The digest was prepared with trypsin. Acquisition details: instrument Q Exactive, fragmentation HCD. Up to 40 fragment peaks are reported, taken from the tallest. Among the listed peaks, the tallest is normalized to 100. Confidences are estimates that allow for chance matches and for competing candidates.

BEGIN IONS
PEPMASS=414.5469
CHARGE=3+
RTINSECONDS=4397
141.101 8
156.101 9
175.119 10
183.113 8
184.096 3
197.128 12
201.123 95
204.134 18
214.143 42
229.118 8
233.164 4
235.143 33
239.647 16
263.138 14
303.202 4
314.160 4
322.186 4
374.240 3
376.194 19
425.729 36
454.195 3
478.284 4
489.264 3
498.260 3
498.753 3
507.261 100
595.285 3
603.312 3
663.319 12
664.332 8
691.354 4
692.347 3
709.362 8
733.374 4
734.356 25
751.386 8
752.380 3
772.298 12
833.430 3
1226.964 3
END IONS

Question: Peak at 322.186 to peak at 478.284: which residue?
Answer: With a residue mass of 156.101, arginine (R) matches the gap of 156.098.

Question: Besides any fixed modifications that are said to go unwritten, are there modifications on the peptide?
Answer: No reportable modification.

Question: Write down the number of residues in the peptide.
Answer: The peptide is 10 residues long.

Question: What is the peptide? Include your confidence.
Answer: DIYVASDRFR
Confidence in the match: 99%
Alternatives: n/a

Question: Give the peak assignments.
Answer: 175.12 = y1; 201.12 = a2; 229.12 = b2; 235.14 = YV-CO internal; 239.65 = y3++; 263.14 = YV internal; 322.19 = y2; 376.19 = y6++; 425.73 = y7++; 478.28 = y3; 498.26 = y8-H2O++; 498.75 = y8-NH3++; 507.26 = y8++; 663.32 = y5-NH3; 733.37 = y6-H2O; 734.36 = y6-NH3; 751.39 = y6; 833.43 = y7-NH3

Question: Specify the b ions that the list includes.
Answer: b2.

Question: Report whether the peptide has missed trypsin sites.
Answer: Yes: after R8 (1 in all).

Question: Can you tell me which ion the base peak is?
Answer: That's y8++ at m/z 507.261, in other words the last 8 residues (YVASDRFR), charge 2+.

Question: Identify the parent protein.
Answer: Methanol:corrinoid methyltransferase (MMINT_02820, R9T7T1, Methanomassiliicoccus intestinalis), residues 360 to 369; it is shared, with other genes numbering 1.